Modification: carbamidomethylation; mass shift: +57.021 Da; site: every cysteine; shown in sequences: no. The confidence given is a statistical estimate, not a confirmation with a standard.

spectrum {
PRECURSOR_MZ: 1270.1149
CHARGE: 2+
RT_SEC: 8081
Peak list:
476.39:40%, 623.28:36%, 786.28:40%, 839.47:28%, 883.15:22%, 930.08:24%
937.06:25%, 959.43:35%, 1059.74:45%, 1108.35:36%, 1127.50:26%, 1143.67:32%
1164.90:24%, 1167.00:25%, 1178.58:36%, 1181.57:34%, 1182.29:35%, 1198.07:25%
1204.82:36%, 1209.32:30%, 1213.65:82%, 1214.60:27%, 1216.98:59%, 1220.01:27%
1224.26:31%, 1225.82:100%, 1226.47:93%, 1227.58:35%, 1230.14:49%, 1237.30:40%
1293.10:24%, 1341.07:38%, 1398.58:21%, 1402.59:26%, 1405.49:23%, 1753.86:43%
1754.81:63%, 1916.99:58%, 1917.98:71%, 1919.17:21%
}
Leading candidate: DAIVEANNDPSVNGIMIYFPVFN
Reliability: 0.60
Not ruled out: anything else (prob. 0.40)
Observed mass: 2538.215 Da
Peak annotations:
476.39,y4
623.28,y5
786.28,y6
1143.67,y9
1225.82,b12
1753.86,b17
1916.99,b18
1917.98,b18 isotope

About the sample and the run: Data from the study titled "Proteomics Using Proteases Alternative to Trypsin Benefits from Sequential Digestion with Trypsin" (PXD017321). Derived from Schizosaccharomyces pombe OY26. Instrument = LTQ Orbitrap Elite; fragmentation = CID. Fragment tolerance: 0.5 m/z.